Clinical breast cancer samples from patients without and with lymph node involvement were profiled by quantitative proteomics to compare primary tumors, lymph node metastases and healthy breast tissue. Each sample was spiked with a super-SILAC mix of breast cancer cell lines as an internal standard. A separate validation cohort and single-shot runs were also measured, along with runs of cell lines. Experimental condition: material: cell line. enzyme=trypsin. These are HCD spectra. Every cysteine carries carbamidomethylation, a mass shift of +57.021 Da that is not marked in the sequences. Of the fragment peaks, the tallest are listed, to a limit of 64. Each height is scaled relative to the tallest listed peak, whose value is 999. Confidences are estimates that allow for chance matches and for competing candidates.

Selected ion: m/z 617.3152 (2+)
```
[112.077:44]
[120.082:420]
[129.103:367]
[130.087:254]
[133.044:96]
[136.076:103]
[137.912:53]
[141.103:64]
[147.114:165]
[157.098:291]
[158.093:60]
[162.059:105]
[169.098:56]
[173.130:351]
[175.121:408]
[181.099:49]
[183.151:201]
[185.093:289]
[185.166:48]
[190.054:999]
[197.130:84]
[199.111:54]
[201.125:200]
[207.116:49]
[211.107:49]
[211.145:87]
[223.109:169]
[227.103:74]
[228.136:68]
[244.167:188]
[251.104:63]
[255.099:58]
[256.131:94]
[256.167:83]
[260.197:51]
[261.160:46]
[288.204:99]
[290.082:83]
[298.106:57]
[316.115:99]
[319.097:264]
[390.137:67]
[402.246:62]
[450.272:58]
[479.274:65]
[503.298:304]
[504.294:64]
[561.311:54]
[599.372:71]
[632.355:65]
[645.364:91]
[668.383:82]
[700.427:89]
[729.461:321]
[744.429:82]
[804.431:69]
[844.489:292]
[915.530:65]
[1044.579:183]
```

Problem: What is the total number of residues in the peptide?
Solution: Peptide length = 10 residues.

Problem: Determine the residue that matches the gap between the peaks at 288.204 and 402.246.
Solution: Delta = 114.042; match: asparagine (N) (residue mass 114.043).

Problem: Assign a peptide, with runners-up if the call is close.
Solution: [Acetyl]-M[Oxidation]EADIITNLR (99%)

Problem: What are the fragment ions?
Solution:
m/z 158.093: y1-NH3
m/z 162.059: a1
m/z 175.121: y1
m/z 190.054: b1
m/z 255.099: b2-CH4SO
m/z 288.204: y2
m/z 298.106: int EAD-H2O
m/z 316.115: int EAD
m/z 319.097: b2
m/z 390.137: b3
m/z 402.246: y3
m/z 503.298: y4
m/z 729.461: y6
m/z 844.489: y7
m/z 915.530: y8
m/z 1044.579: y9

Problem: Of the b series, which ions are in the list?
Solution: b1, b2 and b3.

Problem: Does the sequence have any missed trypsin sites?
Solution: There are none.